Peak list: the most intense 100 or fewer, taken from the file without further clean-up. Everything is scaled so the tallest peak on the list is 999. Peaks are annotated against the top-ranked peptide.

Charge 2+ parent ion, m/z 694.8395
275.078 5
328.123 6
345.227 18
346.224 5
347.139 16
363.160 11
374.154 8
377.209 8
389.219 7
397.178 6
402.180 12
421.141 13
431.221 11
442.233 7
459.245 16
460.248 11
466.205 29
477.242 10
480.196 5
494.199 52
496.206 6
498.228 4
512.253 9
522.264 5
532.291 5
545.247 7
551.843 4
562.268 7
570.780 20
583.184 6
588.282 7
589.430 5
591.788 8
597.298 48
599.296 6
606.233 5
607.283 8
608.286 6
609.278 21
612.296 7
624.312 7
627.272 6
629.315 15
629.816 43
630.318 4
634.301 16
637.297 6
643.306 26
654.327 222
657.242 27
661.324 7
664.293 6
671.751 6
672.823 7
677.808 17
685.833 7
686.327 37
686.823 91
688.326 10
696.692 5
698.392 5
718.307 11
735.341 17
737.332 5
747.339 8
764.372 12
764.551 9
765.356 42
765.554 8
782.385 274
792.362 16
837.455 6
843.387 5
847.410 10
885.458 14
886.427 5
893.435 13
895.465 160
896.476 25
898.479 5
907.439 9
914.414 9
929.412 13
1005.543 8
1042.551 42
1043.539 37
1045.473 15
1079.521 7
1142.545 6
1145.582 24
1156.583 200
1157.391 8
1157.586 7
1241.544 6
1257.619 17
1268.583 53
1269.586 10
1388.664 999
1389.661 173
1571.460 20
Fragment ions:
345.23,y3
597.30,y5
654.33,y6
782.39,y7
895.47,y8
1042.55,y9
1156.58,y10
1257.62,y11
629.32,y11²⁺
347.14,b3
494.20,b4
607.28,b5
735.34,b6
792.36,b7
929.41,b8
442.23,y4-H2O
637.30,y6-NH3
764.37,y7-H2O
765.36,y7-NH3
718.31,b6-NH3
466.21,a4
685.83,parent-H2O²⁺
686.33,parent-NH3²⁺
1388.66,parent
608.29,b5 isotope
896.48,y8 isotope
1157.59,y10 isotope
1389.66,parent isotope
Leading candidate: MTNFIQGHDLGR (0.99)
Error: -1.6 ppm | Bonds covered: 9 of 11 | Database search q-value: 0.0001 | Protein's organism: Periconia digitata | Observed mass: 1387.664 Da | Termini: one end was not made by the enzyme

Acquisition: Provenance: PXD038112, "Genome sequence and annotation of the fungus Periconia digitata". Species: Periconia digitata. Protein digestion was performed with trypsin. Run on timsTOF Pro.